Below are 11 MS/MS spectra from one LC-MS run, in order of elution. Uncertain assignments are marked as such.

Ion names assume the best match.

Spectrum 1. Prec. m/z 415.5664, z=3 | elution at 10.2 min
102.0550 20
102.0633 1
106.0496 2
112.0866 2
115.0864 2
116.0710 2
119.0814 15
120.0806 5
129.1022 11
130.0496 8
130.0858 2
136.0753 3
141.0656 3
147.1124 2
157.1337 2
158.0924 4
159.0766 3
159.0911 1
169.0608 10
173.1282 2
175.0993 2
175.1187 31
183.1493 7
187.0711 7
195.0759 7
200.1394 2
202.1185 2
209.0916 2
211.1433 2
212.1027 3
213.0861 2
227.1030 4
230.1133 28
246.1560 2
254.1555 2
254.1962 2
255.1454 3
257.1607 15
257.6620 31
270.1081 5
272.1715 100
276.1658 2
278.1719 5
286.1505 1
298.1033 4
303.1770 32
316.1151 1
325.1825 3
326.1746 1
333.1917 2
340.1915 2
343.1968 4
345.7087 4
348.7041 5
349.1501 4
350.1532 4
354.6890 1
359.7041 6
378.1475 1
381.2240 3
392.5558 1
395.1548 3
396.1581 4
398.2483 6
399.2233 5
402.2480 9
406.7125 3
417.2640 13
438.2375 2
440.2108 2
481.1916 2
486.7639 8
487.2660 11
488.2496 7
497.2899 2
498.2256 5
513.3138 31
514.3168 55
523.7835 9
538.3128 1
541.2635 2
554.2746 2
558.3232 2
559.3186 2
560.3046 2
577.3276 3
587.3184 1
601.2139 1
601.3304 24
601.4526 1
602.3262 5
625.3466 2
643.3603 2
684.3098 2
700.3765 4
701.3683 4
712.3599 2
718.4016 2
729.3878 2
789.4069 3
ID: none found
Precursor neutral mass: 1243.677 Da

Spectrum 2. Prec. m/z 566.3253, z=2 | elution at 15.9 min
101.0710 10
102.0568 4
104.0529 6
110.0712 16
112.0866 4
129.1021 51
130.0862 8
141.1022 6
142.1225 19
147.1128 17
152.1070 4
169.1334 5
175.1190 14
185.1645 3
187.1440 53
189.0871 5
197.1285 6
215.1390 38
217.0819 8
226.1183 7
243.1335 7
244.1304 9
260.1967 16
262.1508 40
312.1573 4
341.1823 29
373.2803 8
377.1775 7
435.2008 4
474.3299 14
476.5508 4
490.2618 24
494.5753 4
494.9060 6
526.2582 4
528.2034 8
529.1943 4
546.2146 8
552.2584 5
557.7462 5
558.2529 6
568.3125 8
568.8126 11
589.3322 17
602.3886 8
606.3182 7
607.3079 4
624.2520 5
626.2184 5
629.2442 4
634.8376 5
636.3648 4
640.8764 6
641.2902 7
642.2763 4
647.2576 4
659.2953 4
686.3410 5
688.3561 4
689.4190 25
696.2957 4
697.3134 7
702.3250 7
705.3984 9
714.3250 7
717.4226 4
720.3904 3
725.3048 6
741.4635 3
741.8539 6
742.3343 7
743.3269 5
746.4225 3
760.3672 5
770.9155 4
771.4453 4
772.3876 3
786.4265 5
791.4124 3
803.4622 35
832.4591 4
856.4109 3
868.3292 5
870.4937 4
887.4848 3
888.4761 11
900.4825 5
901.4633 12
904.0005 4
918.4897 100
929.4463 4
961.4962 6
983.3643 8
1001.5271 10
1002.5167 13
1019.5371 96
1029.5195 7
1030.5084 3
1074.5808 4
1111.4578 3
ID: none found
Precursor neutral mass: 1130.636 Da

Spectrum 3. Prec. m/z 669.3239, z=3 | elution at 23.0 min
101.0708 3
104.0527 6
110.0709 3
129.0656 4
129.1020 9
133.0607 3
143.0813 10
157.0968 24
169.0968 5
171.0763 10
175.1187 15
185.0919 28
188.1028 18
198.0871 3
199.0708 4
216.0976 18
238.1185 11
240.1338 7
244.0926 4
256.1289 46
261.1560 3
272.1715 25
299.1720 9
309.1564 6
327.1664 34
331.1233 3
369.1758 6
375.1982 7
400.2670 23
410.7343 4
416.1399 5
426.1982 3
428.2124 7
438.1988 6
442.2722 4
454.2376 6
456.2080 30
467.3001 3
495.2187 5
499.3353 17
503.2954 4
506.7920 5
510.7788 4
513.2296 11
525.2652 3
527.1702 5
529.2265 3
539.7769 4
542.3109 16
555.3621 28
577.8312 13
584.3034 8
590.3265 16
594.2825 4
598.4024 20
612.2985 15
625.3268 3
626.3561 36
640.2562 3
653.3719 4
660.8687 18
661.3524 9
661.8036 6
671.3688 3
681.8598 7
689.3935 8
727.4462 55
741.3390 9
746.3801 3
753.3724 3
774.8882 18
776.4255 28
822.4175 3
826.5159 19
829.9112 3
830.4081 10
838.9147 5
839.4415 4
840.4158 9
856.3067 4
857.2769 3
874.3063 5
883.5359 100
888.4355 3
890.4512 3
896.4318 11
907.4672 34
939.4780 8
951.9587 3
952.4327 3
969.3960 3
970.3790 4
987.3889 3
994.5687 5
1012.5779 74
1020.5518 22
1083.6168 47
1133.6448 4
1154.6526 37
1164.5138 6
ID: no confident match
Precursor neutral mass: 2004.950 Da

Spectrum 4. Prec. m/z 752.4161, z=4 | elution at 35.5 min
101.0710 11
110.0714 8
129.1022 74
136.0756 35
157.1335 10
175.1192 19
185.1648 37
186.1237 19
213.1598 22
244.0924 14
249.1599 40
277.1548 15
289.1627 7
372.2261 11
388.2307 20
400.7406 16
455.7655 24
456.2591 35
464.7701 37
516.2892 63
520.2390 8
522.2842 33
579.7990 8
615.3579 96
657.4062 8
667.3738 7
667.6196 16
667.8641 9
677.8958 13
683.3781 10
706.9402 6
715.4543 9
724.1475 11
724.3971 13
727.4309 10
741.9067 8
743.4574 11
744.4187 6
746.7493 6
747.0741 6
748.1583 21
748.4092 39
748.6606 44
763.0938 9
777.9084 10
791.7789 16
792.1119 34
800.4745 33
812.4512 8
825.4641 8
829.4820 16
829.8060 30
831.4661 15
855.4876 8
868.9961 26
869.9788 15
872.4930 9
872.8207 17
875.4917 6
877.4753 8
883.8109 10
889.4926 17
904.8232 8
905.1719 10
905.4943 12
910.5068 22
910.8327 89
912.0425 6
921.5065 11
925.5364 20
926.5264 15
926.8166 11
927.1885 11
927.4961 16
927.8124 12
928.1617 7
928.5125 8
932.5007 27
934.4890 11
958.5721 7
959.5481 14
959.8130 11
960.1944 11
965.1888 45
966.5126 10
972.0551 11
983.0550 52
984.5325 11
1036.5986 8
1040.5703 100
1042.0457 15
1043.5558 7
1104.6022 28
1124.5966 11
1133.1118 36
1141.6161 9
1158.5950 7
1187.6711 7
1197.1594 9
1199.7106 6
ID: unknown
Precursor neutral mass: 3005.635 Da
A peptide near this m/z would explain some peaks: IVEPERTILFRVPWIDDQGKVQVNR (4+, m/z 752.67): y1 = 175.1192; b2 = 213.1598; y2 = 289.1627; y3 = 388.2307; y4 = 516.2892; y5 = 615.3579; b6 = 724.3971; y6 = 743.4574; y7 = 800.4745; y9 = 1043.5558

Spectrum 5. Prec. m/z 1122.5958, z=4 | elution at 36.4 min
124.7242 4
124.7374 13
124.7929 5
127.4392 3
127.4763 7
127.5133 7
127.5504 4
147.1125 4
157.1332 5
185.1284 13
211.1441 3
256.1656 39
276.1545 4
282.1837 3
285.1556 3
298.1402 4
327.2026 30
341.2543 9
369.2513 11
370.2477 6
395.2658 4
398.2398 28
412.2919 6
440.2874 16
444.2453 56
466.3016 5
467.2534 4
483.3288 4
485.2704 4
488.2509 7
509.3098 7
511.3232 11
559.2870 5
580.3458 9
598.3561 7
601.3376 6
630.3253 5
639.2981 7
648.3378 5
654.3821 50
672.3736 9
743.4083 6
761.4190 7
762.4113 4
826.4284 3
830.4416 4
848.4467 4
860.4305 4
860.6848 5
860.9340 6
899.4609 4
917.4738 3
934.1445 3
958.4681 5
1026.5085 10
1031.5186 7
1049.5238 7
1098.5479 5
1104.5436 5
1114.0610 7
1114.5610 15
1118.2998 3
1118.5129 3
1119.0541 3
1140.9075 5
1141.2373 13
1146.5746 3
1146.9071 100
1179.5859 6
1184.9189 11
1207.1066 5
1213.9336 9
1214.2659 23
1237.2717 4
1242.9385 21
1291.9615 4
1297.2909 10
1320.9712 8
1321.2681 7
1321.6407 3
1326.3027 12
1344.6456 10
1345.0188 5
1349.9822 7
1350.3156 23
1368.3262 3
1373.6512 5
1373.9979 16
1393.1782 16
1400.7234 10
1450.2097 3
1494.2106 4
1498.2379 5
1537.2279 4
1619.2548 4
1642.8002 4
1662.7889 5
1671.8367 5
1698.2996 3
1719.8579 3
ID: unassigned
Precursor neutral mass: 4486.354 Da

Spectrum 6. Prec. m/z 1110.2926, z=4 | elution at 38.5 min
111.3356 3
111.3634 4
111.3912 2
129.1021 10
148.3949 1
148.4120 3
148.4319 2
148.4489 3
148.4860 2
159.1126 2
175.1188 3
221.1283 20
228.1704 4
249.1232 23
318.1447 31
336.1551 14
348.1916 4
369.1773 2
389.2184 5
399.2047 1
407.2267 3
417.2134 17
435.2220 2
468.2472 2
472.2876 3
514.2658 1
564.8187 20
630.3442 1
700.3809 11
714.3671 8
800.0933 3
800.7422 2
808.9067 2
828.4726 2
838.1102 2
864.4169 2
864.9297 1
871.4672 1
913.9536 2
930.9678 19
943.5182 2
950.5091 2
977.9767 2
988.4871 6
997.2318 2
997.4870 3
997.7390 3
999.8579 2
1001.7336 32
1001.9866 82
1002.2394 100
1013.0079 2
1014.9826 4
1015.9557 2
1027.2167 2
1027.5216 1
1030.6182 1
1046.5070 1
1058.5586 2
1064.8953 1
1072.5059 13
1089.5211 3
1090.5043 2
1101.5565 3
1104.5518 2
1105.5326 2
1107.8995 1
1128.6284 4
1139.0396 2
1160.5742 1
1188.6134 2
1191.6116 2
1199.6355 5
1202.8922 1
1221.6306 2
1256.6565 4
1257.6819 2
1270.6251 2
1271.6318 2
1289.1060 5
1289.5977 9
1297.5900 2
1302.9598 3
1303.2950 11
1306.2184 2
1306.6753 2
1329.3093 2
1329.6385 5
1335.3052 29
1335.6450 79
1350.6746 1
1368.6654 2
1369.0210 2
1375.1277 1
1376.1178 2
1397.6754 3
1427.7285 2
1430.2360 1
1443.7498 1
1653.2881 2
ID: unidentified
Precursor neutral mass: 4437.141 Da

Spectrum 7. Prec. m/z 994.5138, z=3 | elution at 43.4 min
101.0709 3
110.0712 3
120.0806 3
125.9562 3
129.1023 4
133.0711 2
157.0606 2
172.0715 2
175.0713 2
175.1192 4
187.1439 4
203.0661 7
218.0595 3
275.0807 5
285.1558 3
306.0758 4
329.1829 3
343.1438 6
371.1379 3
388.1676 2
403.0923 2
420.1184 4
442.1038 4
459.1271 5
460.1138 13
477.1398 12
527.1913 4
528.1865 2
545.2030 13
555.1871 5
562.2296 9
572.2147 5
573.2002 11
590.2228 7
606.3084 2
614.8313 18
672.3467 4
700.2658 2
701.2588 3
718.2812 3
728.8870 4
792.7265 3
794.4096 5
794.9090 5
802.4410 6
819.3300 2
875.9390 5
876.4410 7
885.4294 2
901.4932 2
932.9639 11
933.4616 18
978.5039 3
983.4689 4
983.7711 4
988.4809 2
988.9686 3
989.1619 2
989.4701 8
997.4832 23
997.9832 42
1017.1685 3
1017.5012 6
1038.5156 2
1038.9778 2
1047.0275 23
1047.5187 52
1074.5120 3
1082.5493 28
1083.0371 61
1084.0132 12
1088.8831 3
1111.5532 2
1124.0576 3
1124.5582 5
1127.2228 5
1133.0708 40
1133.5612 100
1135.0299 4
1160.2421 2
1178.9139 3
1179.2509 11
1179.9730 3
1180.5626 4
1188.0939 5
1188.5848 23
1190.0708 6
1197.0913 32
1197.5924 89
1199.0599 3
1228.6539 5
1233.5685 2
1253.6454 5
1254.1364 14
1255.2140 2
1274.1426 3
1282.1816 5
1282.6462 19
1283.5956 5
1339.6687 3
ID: unidentified
Precursor neutral mass: 2980.520 Da
A peptide near this m/z would explain some peaks: SDCNGLQTAVENYMLDNGRVPVAWSSR (3+, m/z 994.80): y1 = 175.1192; b2 = 203.0661; b3 = 306.0758; b4 = 420.1184; b5 = 477.1398; b6 = 590.2228; b7 = 718.2812; b8 = 819.3300; y8 = 901.4932; y11 = 1228.6539

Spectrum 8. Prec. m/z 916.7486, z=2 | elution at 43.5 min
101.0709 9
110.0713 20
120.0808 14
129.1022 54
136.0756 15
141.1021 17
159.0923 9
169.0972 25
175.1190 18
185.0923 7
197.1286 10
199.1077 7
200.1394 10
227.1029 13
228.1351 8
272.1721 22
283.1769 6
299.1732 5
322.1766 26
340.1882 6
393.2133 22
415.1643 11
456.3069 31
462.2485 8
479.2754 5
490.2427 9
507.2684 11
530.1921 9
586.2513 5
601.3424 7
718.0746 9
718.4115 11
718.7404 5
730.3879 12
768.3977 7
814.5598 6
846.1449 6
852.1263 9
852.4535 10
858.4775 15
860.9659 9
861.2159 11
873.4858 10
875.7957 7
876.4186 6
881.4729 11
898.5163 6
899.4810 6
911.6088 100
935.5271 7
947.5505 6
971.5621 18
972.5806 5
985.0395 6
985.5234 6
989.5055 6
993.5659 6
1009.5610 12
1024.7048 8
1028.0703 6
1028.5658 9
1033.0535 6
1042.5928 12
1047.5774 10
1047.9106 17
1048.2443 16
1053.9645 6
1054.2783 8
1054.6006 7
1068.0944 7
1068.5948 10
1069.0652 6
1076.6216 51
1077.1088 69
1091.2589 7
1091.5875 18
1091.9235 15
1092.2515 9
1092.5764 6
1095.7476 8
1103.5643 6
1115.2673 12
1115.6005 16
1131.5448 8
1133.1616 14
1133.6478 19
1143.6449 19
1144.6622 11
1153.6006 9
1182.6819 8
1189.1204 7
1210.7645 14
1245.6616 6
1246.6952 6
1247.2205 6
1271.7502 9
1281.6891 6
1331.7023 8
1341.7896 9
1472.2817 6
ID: no peptide assigned
Precursor neutral mass: 1831.483 Da

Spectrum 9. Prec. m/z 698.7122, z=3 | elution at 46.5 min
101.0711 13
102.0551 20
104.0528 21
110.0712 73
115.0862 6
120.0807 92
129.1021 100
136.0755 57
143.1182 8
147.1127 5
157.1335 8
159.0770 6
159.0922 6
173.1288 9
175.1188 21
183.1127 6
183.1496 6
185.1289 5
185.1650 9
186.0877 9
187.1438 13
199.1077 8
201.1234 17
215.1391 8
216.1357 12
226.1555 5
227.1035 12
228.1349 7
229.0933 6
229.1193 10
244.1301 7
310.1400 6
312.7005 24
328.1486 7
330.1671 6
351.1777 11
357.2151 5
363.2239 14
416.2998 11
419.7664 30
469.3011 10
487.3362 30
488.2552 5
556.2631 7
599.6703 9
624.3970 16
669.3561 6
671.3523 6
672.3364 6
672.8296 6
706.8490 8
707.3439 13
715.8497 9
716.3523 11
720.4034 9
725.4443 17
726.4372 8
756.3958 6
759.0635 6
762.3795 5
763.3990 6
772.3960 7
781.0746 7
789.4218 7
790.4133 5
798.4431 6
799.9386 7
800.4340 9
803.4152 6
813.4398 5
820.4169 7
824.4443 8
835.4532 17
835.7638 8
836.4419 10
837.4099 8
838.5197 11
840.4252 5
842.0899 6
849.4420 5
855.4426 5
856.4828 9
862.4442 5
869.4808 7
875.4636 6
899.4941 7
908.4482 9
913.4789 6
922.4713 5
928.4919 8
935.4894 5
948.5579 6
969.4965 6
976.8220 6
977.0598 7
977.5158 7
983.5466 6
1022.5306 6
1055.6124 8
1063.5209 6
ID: unknown
Precursor neutral mass: 2093.115 Da

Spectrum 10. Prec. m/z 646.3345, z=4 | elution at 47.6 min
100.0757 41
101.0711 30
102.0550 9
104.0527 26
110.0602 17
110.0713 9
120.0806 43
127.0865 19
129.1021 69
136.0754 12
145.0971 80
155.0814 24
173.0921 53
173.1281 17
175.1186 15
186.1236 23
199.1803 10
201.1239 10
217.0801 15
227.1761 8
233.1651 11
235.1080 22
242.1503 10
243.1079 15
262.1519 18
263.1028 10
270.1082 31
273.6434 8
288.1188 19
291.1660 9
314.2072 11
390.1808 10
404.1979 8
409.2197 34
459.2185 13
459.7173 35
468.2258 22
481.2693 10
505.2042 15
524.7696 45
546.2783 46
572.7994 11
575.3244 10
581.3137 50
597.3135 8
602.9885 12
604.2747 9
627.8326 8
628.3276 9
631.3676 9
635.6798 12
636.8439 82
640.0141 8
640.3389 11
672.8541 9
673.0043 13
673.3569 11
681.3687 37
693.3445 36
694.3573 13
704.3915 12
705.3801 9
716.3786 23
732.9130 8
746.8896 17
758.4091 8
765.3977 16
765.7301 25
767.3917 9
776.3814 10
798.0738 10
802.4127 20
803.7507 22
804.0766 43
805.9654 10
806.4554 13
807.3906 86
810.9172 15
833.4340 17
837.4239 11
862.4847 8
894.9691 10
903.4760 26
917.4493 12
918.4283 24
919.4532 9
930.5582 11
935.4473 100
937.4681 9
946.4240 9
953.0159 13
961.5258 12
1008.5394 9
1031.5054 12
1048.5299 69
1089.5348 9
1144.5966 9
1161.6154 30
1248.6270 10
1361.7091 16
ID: unidentified
Precursor neutral mass: 2581.309 Da

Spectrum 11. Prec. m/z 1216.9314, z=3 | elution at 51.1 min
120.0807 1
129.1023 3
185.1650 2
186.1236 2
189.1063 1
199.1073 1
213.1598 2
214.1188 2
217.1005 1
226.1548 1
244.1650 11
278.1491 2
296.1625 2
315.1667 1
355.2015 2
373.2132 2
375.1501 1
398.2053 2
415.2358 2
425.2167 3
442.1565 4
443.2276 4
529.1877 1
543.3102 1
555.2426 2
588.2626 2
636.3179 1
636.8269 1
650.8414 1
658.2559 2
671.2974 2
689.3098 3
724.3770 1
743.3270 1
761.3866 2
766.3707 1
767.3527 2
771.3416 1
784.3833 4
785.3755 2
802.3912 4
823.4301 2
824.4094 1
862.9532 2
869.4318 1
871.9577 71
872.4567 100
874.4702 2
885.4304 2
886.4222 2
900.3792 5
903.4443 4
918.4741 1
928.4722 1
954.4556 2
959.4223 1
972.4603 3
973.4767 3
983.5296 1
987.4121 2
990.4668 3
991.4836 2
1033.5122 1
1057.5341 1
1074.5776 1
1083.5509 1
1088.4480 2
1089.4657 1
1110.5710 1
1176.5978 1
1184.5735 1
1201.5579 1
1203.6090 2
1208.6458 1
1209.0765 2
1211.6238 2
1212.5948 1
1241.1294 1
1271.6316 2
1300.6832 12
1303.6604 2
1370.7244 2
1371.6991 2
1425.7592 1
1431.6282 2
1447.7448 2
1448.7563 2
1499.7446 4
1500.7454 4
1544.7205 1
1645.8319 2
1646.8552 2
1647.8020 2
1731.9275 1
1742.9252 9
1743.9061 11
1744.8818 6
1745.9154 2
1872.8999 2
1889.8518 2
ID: unknown
Precursor neutral mass: 3647.772 Da

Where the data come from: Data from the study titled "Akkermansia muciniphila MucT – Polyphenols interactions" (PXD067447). Taxonomy: Akkermansia muciniphila ATCC BAA-835. Sample details: strain: MucT (ATCC BAA-835); material: cells; medium: basal medium; treatment: vehicle control; time: 21 h. For digestion, trypsin was used. These are HCD spectra acquired on Orbitrap Exploris 480.